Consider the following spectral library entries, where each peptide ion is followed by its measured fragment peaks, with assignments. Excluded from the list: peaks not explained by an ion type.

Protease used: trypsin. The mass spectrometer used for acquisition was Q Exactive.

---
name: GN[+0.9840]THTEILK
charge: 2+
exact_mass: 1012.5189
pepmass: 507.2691
productMz: [102.054, 110.072, 129.103, 130.087, 147.113, 173.056, 203.103, 221.104, 231.098, 239.114, 260.198, 344.184, 368.157, 370.721, 373.282, 383.166, 393.153, 411.164, 412.234, 469.204, 481.240, 494.199, 512.211, 603.369, 613.256, 623.243, 641.259, 722.417, 736.327, 740.427, 841.480]
i: [9, 69, 85, 100, 88, 9, 4, 7, 25, 37, 25, 6, 13, 16, 6, 7, 7, 6, 5, 5, 18, 12, 7, 26, 6, 28, 21, 14, 18, 14, 12]
ann: ["imm(E)", "imm(H)", "y1-H2O", "y1-NH3", "y1", "b2", "internal TE-CO", "internal TH-H2O", "internal TE", "internal TH", "y2", "internal TEI", "internal HTE", "y6^2", "y3", "a4", "b4-H2O", "b4", "y7-H2O^2", "internal THTE", "internal HTEI", "b5-H2O", "b5", "y5", "a6", "b6-H2O", "b6", "y6-H2O", "b7-H2O", "y6", "y7"]
Estimated probability: 0.98

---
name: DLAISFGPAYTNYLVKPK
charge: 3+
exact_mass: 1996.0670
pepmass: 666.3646
productMz: [120.081, 127.087, 129.103, 136.076, 141.102, 147.113, 155.082, 157.134, 169.097, 185.129, 201.123, 207.113, 216.098, 226.119, 226.154, 229.119, 235.108, 244.166, 272.161, 278.115, 292.129, 300.156, 332.160, 354.251, 372.261, 379.162, 389.183, 391.197, 433.206, 471.329, 492.245, 584.414, 710.314, 747.473, 861.521, 962.573, 1125.628, 1196.673, 1293.718, 1332.732, 1350.747, 1584.835]
i: [15, 6, 14, 9, 7, 4, 8, 13, 7, 6, 100, 15, 3, 8, 5, 60, 4, 27, 3, 2, 4, 25, 2, 2, 14, 8, 2, 5, 2, 4, 5, 3, 3, 3, 6, 15, 14, 4, 22, 3, 18, 3]
ann: ["imm(F)", "internal GP-CO", "y1-H2O", "imm(Y)", "internal PA-CO", "y1", "internal GP", "internal LA-CO", "internal PA", "internal LA", "a2", "internal SF-CO", "internal TN", "internal GPA", "y2-H2O", "b2", "internal SF", "y2", "a3", "internal NY", "internal SFG", "b3", "internal PAY", "y3-H2O", "y3", "internal YTN", "internal SFGP", "internal NYL", "internal PAYT", "y4", "internal TNYL", "y5", "internal PAYTNY", "y6", "y7", "y8", "y9", "y10", "y11", "y12-H2O", "y12", "y14"]
Estimated probability: 0.99

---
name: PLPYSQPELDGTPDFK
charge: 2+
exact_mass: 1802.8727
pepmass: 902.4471
productMz: [101.072, 120.082, 129.102, 130.086, 136.076, 147.113, 183.150, 199.108, 201.123, 211.145, 213.087, 216.098, 227.103, 229.118, 233.130, 261.124, 294.182, 330.144, 340.189, 348.154, 455.211, 476.214, 488.250, 506.264, 607.300, 664.327, 779.363, 892.439, 1118.538, 1333.633]
i: [11, 20, 35, 6, 31, 22, 67, 7, 8, 27, 20, 10, 13, 3, 100, 58, 60, 6, 6, 44, 14, 26, 5, 93, 5, 19, 9, 10, 65, 5]
ann: ["imm(Q)", "imm(F)", "y1-H2O", "y1-NH3", "imm(Y)", "y1", "a2", "internal TP", "internal LD-CO", "b2", "internal PD", "internal SQ", "internal PE", "internal LD", "internal PY-CO", "internal PY", "y2", "internal PYS-H2O", "internal PEL", "internal PYS", "internal PELD", "internal PYSQ", "y4-H2O", "y4", "y5", "y6", "y7", "y8", "y10", "y12"]
Estimated probability: 0.99